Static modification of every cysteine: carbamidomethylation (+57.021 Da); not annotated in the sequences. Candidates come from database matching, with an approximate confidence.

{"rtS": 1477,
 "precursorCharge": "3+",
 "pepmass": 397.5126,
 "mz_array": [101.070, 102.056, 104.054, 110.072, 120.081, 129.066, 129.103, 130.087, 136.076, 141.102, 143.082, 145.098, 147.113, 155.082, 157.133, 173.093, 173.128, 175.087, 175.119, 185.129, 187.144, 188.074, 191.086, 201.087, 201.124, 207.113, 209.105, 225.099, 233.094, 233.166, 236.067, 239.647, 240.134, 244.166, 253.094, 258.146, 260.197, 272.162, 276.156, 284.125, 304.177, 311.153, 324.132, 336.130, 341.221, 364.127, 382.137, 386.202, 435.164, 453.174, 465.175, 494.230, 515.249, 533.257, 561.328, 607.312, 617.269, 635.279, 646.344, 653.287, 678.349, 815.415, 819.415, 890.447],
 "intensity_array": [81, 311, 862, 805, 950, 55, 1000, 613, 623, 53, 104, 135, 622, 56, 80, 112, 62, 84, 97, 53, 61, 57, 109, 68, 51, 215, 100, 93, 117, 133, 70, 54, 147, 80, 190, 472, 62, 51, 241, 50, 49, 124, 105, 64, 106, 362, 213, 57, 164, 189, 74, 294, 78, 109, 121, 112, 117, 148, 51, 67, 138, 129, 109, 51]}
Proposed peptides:
1. MEDHAISMEK: firm, 99%
Elemental formula: C48H79N13O18S2 | Monoisotopic mass: 1189.5107 Da | Error: +4.4 ppm | Matched intensity: 54% | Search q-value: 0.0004 | Residues whose order the peaks leave open: M1-D3, S7-M8
Assignments:
imm E	102.056
imm M	104.054
imm H	110.072
y1-H2O	129.103
y1-NH3	130.087
y1	147.113
a2	233.094
y2-H2O	258.146
int AIS	272.162
y2	276.156
int DHA	324.132
int EDH-H2O	364.127
int EDH	382.137
int EDHA	453.174
y4	494.230
y5	607.312
y6	678.349
y7	815.415

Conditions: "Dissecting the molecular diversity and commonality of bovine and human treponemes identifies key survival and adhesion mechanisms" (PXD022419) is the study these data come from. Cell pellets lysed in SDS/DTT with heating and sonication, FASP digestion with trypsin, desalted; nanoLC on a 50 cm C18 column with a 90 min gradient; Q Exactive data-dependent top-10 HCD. The sample: organism: Treponema sp. T19; material: cell pellet. Peptides were produced with trypsin as the protease. Instrument of acquisition: Q Exactive.